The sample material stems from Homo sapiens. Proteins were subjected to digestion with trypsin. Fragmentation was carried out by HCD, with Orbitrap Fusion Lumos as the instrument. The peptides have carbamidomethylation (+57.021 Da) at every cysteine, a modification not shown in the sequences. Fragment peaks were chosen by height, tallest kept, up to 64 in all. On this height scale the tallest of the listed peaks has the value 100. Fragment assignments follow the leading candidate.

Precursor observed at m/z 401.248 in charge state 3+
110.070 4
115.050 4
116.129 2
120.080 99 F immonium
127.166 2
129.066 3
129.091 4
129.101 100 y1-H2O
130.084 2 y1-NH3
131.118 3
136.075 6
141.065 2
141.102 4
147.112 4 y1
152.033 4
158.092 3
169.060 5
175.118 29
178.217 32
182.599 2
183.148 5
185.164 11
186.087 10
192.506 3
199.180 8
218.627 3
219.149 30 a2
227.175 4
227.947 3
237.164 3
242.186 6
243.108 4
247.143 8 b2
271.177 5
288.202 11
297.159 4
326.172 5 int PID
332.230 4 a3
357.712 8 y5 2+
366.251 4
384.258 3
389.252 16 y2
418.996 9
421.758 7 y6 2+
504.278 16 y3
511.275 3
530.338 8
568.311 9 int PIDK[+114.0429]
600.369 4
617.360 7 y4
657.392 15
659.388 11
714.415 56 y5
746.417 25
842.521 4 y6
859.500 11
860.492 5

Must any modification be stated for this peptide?
Yes, list a diglycine remnant of ubiquitin on K8.

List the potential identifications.
- FVIKPIDK[+114.0429]K 0.99

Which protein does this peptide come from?
Moesin (MSN, P26038), residues 255 to 263; it is shared, with other genes numbering 2.

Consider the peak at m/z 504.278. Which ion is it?
The signal at m/z 504.278 corresponds to y3, namely the last 3 residues (DKK), charge 1+.